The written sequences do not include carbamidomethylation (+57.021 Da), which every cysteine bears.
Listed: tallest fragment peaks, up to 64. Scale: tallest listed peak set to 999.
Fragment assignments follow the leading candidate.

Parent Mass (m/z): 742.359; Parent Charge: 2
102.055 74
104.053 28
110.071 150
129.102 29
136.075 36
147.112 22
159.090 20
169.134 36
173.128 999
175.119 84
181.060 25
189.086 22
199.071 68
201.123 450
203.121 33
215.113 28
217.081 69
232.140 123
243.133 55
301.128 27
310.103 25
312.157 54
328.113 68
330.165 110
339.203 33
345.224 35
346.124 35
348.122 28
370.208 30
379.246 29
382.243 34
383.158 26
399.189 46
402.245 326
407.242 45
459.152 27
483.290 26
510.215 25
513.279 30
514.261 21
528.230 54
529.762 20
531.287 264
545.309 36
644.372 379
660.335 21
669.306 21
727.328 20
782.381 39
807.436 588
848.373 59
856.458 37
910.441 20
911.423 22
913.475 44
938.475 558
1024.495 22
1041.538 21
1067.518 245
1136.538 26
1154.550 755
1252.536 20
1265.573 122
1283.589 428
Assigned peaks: 175.119 is y1; 232.140 is y2; 345.224 is y3; 402.245 is y4; 531.287 is y5; 644.372 is y6; 807.436 is y7; 938.475 is y8; 1067.518 is y9; 1154.550 is y10; 1283.589 is y11; 201.123 is b2; 330.165 is b3; 215.113 is y2-NH3; 513.279 is y5-H2O; 514.261 is y5-NH3; 1136.538 is y10-H2O; 1265.573 is y11-H2O; 312.157 is b3-H2O; 399.189 is b4-H2O; 528.230 is b5-H2O; 173.128 is a2; 189.086 is int. ES-CO; 199.071 is int. ES-H2O; 217.081 is int. ES; 243.133 is int. LE; 328.113 is int. ESE-H2O; 346.124 is int. ESE; 348.122 is int. SEM; 102.055 is imm E; 104.053 is imm M; 136.075 is imm Y
Peptide: SLESEMYLEGLGR [confident]
Modifications: none
Calculated mass: 1482.7024 Da
Intensity explained: 86%
Bonds covered: 11 of 12
Observed mass: 1482.703 Da

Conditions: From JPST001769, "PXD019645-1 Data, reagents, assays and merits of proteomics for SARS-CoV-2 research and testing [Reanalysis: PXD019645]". Proteolysis was carried out with trypsin. The mass spectrometer used for acquisition was Orbitrap Fusion Lumos.